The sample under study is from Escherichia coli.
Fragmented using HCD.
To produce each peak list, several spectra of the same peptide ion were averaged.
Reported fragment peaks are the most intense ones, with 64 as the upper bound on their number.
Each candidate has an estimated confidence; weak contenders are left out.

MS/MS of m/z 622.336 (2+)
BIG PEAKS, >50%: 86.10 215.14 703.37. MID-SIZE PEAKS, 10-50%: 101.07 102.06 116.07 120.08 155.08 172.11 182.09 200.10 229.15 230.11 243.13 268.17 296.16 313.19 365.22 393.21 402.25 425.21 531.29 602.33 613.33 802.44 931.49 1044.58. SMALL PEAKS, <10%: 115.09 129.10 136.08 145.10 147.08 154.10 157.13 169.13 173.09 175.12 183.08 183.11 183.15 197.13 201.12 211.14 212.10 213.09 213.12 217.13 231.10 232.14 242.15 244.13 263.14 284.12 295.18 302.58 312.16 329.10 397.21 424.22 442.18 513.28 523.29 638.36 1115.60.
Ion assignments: L/I immonium (86.10), internal-IE-CO (215.14), y7 (703.37), y9 (931.49), y8 (802.44), prec-H2O(2+) (613.33), y10 (1044.58), b2 (200.10), b2-H2O (182.09), y4 (402.25), y6 (602.33), y8-NH3(2+) (393.21), a2 (172.11), b3-NH3 (296.16), internal-TA-H2O (155.08), internal-IE (243.13), y5 (531.29), a1 (101.07), E immonium (102.06), b4-NH3 (425.21), b3 (313.19), y2 (232.14), internal-VT (201.12), b4-H2O (424.22), b3-H2O (295.18), y1 (175.12), y5-H2O (513.28), internal-TA (173.09), b5-H2O (523.29), internal-VT-H2O (183.11), y11 (1115.60), b2-NH3 (183.08), internal-TA-CO (145.10)
Plausible peptides: {"QAIEVTAEGIGR": "99%"}
Modified residues: none | Share of listed intensity explained: 72% | Bond coverage: 10 of 11 | Protein match: Alkyl hydroperoxide reductase C (ahpC, P0AE08) | Location: 132-143